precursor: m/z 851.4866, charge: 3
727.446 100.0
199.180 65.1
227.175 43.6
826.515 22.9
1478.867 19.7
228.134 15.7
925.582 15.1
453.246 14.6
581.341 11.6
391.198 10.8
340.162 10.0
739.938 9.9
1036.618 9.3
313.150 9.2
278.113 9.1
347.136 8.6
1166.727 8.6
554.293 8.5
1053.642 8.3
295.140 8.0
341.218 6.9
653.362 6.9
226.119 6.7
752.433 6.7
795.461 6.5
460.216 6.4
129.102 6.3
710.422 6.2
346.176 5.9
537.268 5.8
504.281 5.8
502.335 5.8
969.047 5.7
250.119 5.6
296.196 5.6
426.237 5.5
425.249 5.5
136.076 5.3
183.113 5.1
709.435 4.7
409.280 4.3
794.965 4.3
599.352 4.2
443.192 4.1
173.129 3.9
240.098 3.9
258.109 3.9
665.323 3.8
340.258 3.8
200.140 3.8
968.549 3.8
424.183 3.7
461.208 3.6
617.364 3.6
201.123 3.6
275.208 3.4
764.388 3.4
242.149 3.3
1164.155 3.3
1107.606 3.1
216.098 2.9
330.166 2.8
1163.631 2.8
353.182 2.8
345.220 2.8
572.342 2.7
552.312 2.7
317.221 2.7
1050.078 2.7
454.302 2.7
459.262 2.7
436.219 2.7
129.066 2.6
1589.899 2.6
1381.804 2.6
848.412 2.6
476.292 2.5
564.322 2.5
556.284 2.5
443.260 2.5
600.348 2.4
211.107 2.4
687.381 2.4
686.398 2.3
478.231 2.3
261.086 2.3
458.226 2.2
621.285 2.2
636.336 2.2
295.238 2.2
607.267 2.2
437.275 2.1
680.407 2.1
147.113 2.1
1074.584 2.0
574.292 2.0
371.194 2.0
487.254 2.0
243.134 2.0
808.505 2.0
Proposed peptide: IIINYSLEQPSQLQVVPQNLKK
Estimated confidence: 0.99
PTMs: none | Theoretical neutral mass: 2551.4374 Da | Error: +0.2 ppm | Explained intensity: 81% | Bond coverage: 14 of 21 | Protein's organism: Homo sapiens | Residues whose order the peaks leave open: S6-Q9, S11-Q12, P17-Q18, N19-L20
Ions assigned: 129.102 y1-H2O | 136.076 imm(Y) | 147.113 y1 | 173.129 SL-CO internal | 183.113 SL-H2O internal | 199.180 a2 | 200.140 IN-CO internal | 201.123 SL internal | 216.098 SQ internal | 226.119 QP internal | 227.175 b2 | 228.134 IN internal | 240.098 EQ-H2O internal | 242.149 QL internal | 243.134 LE internal | 250.119 NY-CO internal | 258.109 EQ internal | 275.208 y2 | 278.113 NY internal | 295.140 QPS-H2O internal | 296.196 VVP internal | 313.150 QPS internal | 330.166 SLE internal | 340.162 PQN internal | 340.258 b3 | 341.218 IIN internal | 353.182 LEQ-H2O internal | 371.194 LEQ internal | 391.198 INY internal | 426.237 PSQL internal | 437.275 b4-NH3 | 453.246 PQNL internal | 454.302 b4 | 458.226 SLEQ internal | 478.231 INYS internal | 502.335 y4 | 504.281 IINY internal | 554.293 PSQLQ internal | 581.341 PQNLK internal | 599.352 b5-H2O | 617.364 b5 | 653.362 PSQLQV internal | 710.422 y6-NH3 | 727.446 y6 | 739.938 y13++ | 794.965 y14-H2O++ | 795.461 y14-NH3++ | 826.515 y7 | 925.582 y8 | 968.549 y17++ | 969.047 y17++ M+1 | 1036.618 y9-NH3 | 1050.078 y18++ | 1053.642 y9 | 1074.584 b9 | 1163.631 y20++ | 1166.727 y10 | 1381.804 y12 | 1478.867 y13 | 1589.899 y14-NH3

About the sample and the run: The sample originates from Homo sapiens. The digest was prepared with trypsin. Frag. method: HCD.